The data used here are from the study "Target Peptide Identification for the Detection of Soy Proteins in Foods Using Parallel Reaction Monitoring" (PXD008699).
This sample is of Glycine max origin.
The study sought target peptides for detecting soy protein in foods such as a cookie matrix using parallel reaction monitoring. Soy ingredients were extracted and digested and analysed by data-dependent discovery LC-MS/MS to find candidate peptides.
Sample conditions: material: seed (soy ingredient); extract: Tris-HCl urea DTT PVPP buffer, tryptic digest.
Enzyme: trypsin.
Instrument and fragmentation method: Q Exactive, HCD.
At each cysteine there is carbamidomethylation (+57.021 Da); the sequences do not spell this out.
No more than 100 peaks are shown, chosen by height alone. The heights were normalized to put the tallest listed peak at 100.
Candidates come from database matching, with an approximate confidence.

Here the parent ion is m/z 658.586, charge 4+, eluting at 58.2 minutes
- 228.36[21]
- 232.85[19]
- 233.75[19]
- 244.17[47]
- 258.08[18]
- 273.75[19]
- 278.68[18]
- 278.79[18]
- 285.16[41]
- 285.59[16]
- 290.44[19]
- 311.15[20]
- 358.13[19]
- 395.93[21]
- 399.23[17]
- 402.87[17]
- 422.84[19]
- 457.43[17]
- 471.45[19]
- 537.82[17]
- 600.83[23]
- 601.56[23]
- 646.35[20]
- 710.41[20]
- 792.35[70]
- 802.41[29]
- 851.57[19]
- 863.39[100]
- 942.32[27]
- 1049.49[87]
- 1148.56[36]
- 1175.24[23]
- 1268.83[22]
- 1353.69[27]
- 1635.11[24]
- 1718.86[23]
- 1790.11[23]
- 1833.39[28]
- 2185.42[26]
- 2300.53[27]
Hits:
- AAAAAGLTVAEVTGSNVVSVAEDELMR (0.60)
Fragment ions:
863.39  y7+
1049.49  y9+
792.35  y6+
285.16  b4+
1148.56  y10+